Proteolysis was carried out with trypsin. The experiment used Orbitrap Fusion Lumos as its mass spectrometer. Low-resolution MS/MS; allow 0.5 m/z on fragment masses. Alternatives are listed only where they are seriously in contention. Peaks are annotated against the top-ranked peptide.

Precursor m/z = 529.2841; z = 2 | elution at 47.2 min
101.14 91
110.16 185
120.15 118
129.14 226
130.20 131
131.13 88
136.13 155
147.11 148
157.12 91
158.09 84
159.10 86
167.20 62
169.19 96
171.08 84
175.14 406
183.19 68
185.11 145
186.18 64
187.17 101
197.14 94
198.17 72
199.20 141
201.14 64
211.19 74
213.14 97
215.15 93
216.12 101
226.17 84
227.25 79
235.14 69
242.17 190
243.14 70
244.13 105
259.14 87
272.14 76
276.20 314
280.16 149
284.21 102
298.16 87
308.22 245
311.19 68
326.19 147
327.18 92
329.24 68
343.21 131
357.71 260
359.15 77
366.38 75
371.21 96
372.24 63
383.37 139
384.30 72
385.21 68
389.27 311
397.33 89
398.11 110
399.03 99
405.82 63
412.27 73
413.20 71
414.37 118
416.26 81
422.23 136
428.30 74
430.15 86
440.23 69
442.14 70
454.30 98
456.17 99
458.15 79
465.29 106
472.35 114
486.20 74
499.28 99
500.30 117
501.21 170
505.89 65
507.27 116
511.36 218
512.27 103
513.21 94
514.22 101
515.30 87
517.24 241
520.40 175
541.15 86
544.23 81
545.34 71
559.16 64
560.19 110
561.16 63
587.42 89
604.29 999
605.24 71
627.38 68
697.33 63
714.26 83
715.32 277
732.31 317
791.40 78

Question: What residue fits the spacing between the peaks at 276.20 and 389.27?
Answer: Observed difference: 113.07. Matching residue: leucine or isoleucine (L/I). Residue mass: 113.08.

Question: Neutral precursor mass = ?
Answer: 1056.554 Da, calculated as (m/z − 1.00728) × 2.

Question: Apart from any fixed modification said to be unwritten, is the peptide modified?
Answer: Yes. To be listed: cyclisation to pyroglutamate on the N-terminus.

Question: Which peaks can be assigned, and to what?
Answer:
- 175.14: y1 +R
- 276.20: y2 +T
- 389.27: y3 +L
- 517.24: y4 +Q
- 604.29: y5 +S
- 732.31: y6 +Q
- 213.14: b2 +(-17.03)-QT
- 326.19: b3 +L
- 454.30: b4 +Q
- 157.12: y1-H2O
- 371.21: y3-H2O
- 499.28: y4-H2O
- 500.30: y4-NH3
- 308.22: b3-H2O
- 185.11: a2
- 298.16: a3
- 259.14: y2-NH3 or y4++
- 520.40: p-H2O++
- 605.24: y5 isotope

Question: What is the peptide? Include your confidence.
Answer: (-17.03)-QTLQSQLTR
Match confidence: very high, 99%
Next best: -

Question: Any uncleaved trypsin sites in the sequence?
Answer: None were missed.

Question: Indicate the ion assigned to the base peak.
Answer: m/z 604.29 is labelled y5, which refers to the last 5 residues (SQLTR), charge 1+.

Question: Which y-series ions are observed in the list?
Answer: y1, y2, y3, y4, y5 and y6.